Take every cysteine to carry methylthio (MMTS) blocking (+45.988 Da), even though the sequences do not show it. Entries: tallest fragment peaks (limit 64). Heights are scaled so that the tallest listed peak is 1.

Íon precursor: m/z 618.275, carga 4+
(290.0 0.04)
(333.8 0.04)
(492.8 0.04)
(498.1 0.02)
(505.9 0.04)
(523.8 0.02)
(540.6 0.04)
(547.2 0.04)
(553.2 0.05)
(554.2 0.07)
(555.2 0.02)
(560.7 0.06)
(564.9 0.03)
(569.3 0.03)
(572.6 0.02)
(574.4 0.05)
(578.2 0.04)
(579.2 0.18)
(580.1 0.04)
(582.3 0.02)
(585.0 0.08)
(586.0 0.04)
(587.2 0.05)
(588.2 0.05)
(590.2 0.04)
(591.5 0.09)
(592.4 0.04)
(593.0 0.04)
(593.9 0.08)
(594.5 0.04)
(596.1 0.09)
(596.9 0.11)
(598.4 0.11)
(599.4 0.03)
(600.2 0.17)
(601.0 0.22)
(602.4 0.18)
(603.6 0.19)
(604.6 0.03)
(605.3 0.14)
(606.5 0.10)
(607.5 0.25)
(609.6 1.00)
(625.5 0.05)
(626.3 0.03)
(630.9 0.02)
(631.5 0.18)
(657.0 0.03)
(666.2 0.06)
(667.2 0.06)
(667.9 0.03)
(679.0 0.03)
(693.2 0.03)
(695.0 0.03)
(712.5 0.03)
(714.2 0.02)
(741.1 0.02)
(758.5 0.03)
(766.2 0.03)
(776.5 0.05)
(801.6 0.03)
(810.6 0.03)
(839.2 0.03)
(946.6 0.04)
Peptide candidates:
* HGSGSGQSPGHGQ[+0.9840]RGSGSGQSPSYGR - outside chance, 20%
* HGSGSGQ[+0.9840]SPGHGQRGSGSGQSPSYGR - outside chance, 15%
* anything else - favoured, 65%
Positional isomers that this scan does not fully resolve.
Neutral mass: 2469.071 Da
Fragment matches for the leading candidate: [(579.2, "y5"), (602.4, "b20+++"), (631.5, "b21+++"), (580.1, "y5 iso1")]

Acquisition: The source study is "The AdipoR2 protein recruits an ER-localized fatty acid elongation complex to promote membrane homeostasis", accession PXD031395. Species listed for the study: Caenorhabditis elegans and Homo sapiens. The sample: material: whole worms; genotype: HA::PAQR-2 (endogenous tag); extract: anti-HA immunoprecipitate; method: Orbitrap Fusion, CID ion trap. Proteolysis was carried out with trypsin. Fragmentation by CID. Fragments were measured at unit resolution, so match them within 0.5 m/z.